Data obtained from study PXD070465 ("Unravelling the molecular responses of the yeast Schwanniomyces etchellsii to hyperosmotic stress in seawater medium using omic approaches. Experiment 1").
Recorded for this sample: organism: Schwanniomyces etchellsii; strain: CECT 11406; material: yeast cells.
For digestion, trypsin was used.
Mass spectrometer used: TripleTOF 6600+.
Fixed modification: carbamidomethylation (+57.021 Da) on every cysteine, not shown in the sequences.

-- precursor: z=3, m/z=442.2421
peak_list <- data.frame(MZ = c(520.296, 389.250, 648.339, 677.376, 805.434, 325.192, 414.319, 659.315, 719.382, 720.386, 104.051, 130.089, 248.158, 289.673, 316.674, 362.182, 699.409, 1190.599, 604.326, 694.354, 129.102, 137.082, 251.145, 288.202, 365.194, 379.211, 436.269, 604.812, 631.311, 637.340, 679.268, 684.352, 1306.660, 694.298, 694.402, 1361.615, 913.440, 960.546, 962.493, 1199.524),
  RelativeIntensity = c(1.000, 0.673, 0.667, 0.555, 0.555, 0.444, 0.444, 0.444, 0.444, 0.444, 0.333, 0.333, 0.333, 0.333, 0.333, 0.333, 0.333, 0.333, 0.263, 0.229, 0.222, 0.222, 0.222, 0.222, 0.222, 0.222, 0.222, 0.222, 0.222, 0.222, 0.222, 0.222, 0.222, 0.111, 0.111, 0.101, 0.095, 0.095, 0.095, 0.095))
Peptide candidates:
- VQHIQAQMTLR, very strong
Precursor mass error: -2.8 ppm
Matched intensity: 46%
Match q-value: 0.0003
Order taken from the database: V1-H3, I4-Q5, L10-R11
What each peak is:
104.051	imm(M)
288.202	y2
365.194	b3
379.211	internal QHI
389.250	y3
520.296	y4
604.326	y10-H2O++
604.812	y10-NH3++
631.311	y5-NH3
648.339	y5
677.376	b6
719.382	y6
805.434	b7
960.546	y8